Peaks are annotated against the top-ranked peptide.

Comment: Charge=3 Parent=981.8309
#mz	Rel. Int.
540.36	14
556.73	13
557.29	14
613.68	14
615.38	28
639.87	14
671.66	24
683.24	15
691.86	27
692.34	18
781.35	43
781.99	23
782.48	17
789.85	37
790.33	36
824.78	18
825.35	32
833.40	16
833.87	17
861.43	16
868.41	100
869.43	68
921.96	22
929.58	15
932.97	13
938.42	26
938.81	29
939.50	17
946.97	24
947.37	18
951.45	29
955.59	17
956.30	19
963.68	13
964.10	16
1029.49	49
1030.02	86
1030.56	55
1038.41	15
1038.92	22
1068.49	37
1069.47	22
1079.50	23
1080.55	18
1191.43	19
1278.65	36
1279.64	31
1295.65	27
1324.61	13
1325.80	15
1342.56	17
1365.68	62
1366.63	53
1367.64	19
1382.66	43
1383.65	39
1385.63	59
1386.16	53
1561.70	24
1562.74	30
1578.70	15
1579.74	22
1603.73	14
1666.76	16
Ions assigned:
* 781.35 = y6
* 868.41 = y7
* 1068.49 = y9
* 1278.65 = y11
* 639.87 = y11 2+
* 1365.68 = y12
* 683.24 = y12 2+
* 1561.70 = y14
* 825.35 = y15 2+
* 932.97 = y17 2+
* 951.45 = b6
* 1079.50 = b8
* 1295.65 = b10
* 1382.66 = b11
* 1578.70 = b13
* 789.85 = b13 2+
* 833.87 = b14 2+
* 938.81 = b16 2+
* 1385.63 = b24 2+
* 929.58 = b16-H2O 2+
* 1029.49 = b18-H2O 2+
* 1038.41 = b18 2+ or y20-H2O 2+
* 869.43 = y7 iso1
* 1069.47 = y9 iso1
* 1080.55 = b8 iso1
* 1279.64 = y11 iso1
* 1366.63 = y12 iso1
* 1383.65 = b11 iso1
Call: (tmtpro)-ADVM(ox)ITGASESPVSPITVSC(cam)FDAIR (fairly confident, 90%)
Modified residues: a TMTpro tag on the N-terminus, oxidation on M4 and carbamidomethylation on C20
Mass error: +0.6 ppm
Intensity explained: 54%
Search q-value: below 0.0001
Organism: Streptomyces formicae
Precursor neutral mass: 2942.471 Da
Order taken from the database: A1-T6, G7-A8, S9-E10, P12-V13, P15-I16, T17-V18, C20-I24

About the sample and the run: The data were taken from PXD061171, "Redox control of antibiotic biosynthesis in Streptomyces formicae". Species sampled: Streptomyces formicae. Conditions of this sample: material: whole-cell biomass; medium: SFM agar; time: 5 days growth. Digested with trypsin. Instrument: Orbitrap Eclipse; fragmentation: CID. Expect fragment mass errors of up to 0.5 m/z.